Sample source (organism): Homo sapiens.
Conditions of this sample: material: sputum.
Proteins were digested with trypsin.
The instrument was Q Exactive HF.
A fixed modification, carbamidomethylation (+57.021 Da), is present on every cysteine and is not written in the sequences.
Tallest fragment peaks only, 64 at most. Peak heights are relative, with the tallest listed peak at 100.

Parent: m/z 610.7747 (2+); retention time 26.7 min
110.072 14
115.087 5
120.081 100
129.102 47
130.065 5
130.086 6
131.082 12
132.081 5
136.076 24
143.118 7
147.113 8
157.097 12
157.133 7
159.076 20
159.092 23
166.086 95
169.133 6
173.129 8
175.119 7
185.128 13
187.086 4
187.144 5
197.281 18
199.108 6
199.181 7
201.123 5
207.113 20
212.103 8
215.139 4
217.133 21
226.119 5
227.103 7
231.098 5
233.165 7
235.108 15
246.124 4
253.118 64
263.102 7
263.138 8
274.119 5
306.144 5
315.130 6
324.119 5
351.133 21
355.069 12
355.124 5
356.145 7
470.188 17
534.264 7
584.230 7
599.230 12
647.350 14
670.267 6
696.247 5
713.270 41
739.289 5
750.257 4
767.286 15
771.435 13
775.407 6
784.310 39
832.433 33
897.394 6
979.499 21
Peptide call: NPEENEAIASF (near certain, 99%)
Molecular formula: C52H77N13O21
Mass error: -0.7 ppm
Intensity explained: 54%
Bonds covered: 8 of 10
Residues the ladder does not order: N1-P2
Fragment ions:
110.072 14 none
115.087 5 none
120.081 100 imm F
129.102 47 none
130.065 5 none
130.086 6 none
131.082 12 internal-AS-CO
132.081 5 none
136.076 24 none
143.118 7 none
147.113 8 none
157.097 12 none
157.133 7 internal-AI-CO
159.076 20 internal-AS
159.092 23 none
166.086 95 y1
169.133 6 none
173.129 8 none
175.119 7 none
185.128 13 internal-AI
187.086 4 none
187.144 5 none
197.281 18 none
199.108 6 internal-PE-CO
199.181 7 none
201.123 5 none
207.113 20 none
212.103 8 b2
215.139 4 none
217.133 21 none
226.119 5 none
227.103 7 internal-PE
231.098 5 none
233.165 7 none
235.108 15 y2-H2O
246.124 4 none
253.118 64 y2
263.102 7 none
263.138 8 none
274.119 5 none
306.144 5 y3-H2O
315.130 6 internal-NEA
324.119 5 b3-NH3
351.133 21 none
355.069 12 none
355.124 5 none
356.145 7 internal-PEE
470.188 17 b4
534.264 7 none
584.230 7 b5
599.230 12 internal-PEENE
647.350 14 none
670.267 6 internal-PEENEA
696.247 5 b6-NH3
713.270 41 b6
739.289 5 none
750.257 4 none
767.286 15 b7-NH3
771.435 13 none
775.407 6 none
784.310 39 b7
832.433 33 none
897.394 6 b8
979.499 21 none